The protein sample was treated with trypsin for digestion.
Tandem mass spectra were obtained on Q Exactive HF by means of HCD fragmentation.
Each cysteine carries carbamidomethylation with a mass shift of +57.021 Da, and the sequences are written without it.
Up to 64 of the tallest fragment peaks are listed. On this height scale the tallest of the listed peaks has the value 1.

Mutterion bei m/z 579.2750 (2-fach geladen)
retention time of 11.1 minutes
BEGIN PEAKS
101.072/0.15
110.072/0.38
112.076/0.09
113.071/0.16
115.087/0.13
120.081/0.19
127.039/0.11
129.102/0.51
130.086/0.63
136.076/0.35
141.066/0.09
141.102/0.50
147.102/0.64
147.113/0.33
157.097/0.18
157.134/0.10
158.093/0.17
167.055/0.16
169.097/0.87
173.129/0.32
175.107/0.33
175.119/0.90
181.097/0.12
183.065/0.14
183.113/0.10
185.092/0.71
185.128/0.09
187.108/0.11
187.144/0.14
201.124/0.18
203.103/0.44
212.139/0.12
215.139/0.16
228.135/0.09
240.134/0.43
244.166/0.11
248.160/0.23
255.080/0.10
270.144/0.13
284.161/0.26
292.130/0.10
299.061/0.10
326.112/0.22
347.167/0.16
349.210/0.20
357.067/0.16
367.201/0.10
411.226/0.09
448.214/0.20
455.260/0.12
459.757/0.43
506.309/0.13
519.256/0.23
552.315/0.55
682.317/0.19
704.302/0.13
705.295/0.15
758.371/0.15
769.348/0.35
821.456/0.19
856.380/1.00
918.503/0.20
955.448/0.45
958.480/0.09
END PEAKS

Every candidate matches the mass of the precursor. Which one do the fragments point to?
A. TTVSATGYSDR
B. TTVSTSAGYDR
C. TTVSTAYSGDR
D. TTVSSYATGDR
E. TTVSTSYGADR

D, peptide TTVSSYATGDR. How many b and y ions does each candidate match? 5 for A, 5 for B, 6 for C, 9 for D and 5 for E.

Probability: 99%
Peak labels: 856.380 (y8), 175.119 (y1), 185.092 (b2-H2O), 955.448 (y9), 203.103 (b2), 136.076 (Y immonium), 769.348 (y7), 175.107 (a2), 284.161 (b3-H2O), 519.256 (y5), 448.214 (y4), 682.317 (y6), 158.093 (y1-NH3), 347.167 (y3)